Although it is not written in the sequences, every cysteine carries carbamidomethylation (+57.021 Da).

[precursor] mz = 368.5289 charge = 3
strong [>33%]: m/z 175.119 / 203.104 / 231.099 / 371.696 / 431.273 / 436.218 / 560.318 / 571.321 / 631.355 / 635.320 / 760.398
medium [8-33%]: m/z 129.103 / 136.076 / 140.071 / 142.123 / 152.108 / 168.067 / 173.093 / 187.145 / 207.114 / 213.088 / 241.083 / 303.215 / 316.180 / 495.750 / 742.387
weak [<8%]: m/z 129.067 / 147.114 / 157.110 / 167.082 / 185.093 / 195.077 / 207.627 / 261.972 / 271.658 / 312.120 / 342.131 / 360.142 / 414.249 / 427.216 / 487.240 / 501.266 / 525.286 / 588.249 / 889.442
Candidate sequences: {"LTEEAEQKR": "very strong, 99%"}
Molecular formula: C45H78N14O18 | Matched intensity: 73% | Backbone bonds with an ion: 8 of 8 | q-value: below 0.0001 | Residues whose order the peaks leave open: none
Explained peaks: y1 175.12 | y2 303.22 | y2++ 152.11 | y3 431.27 | y4 560.32 | y5 631.36 | y5++ 316.18 | y6 760.40 | y7 889.44 | y8++ 495.75 | y1-H2O 157.11 | y3-NH3 414.25 | y3-NH3++ 207.63 | y4-H2O++ 271.66 | y6-H2O 742.39 | y6-H2O++ 371.70 | y7-H2O++ 436.22 | y8-NH3++ 487.24 | a2 187.15 | internal-TE-CO 203.10 | internal-TE-H2O 213.09 | internal-TE 231.10 | internal-TEE-H2O 342.13 | internal-TEE 360.14

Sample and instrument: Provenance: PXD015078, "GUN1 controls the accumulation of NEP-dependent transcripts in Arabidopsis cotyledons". In terms of species, the sample is from Arabidopsis thaliana. Sample conditions: strain: Col-0; genotype: wild type; material: seedlings (cotyledons); treatment: lincomycin; time: 6 days after sowing; extract: soluble protein fraction. Protease used: trypsin. Data were collected on Q Exactive.